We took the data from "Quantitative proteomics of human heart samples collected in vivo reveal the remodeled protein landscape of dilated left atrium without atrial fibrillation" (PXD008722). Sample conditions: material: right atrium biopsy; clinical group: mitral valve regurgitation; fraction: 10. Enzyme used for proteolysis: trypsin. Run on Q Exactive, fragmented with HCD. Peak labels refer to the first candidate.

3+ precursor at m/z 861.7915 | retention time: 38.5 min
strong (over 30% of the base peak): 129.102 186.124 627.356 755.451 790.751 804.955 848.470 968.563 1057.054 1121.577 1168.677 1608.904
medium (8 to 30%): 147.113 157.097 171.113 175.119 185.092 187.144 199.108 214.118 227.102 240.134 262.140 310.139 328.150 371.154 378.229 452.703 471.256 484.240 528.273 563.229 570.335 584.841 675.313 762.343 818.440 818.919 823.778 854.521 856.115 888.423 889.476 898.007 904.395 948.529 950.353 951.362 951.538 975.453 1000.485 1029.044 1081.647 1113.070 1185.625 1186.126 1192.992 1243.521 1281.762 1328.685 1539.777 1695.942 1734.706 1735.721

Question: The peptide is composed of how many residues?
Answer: It contains 24 residues.

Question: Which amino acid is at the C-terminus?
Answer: Arginine, i.e. R.

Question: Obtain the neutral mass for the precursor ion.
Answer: 2582.353 Da, from (m/z − 1.00728) × 3.

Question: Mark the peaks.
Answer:
y1 +R 175.119
y5 570.335
y6 +G 627.356
y7 +K 755.451
y7^2 378.229
y8 +V 854.521
y9 +N 968.563
y10 +L 1081.647
y11 +S 1168.677
y11^2 584.841
y12 +I 1281.762
y15 +PET 1608.904
y15^2 804.955
y16 +S 1695.942
y16^2 848.470
y17^2 +V 898.007
y18^2 +T 948.529
y20^2 +GC[+57.0215] 1057.054
y21^2 +E 1121.577
y22^2 +K 1185.625
y22^3 790.751
y23^3 +V 823.778
b2 +NV 214.118
b4 +KE 471.256
b5 +G 528.273
b8 +C[+57.0215]TV 888.423
b9 +S 975.453
y9-17 951.538
y21-17^2 1113.070
a2 186.124
precursor-17^3 856.115
internal GL 171.113
internal PE-28 199.108
internal PE 227.102
internal PET-18 310.139
internal PET 328.150
y22^2 13C 1186.126

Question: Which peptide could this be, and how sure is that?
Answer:
1. NVKEGC[+57.0215]TVSPETISLNVKGPGLQR (prob. 99%)
Probable second peptide in the scan: SPPNPDNIAPGYSGPLK [z=2] - y1 147.113, b2 185.092, y8 818.440, y9 889.476, y13 1328.685, y15 1539.777